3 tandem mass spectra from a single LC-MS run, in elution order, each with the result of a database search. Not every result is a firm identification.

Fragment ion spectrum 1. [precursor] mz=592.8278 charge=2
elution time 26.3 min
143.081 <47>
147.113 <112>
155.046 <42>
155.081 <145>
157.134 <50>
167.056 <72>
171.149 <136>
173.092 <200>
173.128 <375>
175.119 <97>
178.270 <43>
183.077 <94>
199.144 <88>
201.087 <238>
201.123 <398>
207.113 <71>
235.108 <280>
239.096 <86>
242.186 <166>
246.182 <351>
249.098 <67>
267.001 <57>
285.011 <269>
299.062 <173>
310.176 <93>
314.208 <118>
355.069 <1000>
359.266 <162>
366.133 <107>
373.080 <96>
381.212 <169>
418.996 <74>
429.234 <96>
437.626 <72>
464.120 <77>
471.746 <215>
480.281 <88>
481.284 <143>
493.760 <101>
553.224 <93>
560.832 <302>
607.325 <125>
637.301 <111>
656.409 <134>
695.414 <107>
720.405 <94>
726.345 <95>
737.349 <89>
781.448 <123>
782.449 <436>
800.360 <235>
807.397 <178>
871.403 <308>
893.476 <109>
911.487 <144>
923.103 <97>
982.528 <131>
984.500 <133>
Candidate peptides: no confident match
Measured neutral mass: 1183.641 Da

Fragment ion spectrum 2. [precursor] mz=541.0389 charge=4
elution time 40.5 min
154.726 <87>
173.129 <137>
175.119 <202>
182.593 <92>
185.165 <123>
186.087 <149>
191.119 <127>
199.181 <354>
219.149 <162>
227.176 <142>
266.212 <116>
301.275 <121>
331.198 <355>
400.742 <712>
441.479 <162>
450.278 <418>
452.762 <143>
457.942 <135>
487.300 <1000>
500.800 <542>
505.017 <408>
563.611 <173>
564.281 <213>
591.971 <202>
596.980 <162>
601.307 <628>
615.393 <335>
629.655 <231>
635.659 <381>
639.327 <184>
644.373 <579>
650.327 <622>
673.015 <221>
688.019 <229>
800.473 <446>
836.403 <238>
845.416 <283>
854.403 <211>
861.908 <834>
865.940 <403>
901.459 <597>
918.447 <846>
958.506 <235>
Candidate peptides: unknown
Measured neutral mass: 2160.126 Da

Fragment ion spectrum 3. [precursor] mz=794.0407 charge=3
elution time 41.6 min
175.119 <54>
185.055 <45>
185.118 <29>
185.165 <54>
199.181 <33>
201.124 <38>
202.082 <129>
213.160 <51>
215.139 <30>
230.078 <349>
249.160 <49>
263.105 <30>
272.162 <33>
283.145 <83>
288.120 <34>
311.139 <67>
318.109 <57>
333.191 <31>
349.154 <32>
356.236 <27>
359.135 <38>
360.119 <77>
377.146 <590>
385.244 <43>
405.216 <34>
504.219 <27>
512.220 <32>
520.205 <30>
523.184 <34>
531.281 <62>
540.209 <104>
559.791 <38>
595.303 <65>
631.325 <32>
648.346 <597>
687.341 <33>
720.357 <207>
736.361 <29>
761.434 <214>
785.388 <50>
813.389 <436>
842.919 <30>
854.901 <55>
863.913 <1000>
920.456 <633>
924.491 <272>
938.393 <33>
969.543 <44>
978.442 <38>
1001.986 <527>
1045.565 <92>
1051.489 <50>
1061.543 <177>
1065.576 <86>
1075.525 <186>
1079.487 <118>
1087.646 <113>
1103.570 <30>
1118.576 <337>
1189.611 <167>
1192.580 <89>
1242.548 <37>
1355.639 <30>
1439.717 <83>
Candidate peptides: unidentified
Measured neutral mass: 2379.100 Da
A peptide near this m/z would explain some peaks: NDFYITGESYAGHYIPAFASR, charge 3, m/z 793.70; its peaks: 175.119 is y1, 230.078 is b2, 333.191 is y3, 377.146 is b3, 540.209 is b4, 648.346 is y6, 761.434 is y7, 924.491 is y8, 1118.576 is y10, 1189.611 is y11

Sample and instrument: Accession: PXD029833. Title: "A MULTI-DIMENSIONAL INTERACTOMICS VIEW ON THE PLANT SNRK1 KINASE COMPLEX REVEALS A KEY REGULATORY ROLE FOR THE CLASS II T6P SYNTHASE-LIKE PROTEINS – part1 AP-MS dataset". The biological material was derived from Arabidopsis thaliana. For digestion, trypsin was used.